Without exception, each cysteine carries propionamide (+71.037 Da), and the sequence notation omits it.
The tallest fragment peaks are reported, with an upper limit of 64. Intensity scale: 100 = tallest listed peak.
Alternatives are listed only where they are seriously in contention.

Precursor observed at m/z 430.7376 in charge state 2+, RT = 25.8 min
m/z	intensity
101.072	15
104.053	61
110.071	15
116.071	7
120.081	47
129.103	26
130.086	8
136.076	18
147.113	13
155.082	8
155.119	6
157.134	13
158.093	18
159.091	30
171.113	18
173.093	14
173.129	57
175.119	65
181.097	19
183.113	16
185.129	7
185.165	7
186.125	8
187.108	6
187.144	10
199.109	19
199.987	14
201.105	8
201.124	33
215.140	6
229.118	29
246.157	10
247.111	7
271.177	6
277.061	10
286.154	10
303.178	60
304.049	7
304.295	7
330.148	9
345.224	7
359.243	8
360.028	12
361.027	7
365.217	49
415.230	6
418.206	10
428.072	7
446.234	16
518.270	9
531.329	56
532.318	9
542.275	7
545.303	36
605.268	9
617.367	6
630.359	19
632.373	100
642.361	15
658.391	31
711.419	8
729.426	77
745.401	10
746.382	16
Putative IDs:
1. MPTVSGLR [99%]
Theoretical neutral mass: 859.4586 Da
Precursor mass error: +2.4 ppm
Matched intensity: 37%
Backbone bonds with an ion: 5 of 7
Observed mass: 859.461 Da
Identified fragments: immonium M (104.053), y1-17 (158.093), y1 (175.119), a2 (201.105), y2-17 (271.177), b3 (330.148), y3 (345.224), y7^2+ (365.217), y4-17 (415.230), y5 (531.329), y6 (632.373), y7-18 (711.419), y7 (729.426)

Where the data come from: The proteins had been digested by trypsin. Note that the instrument was Q Exactive.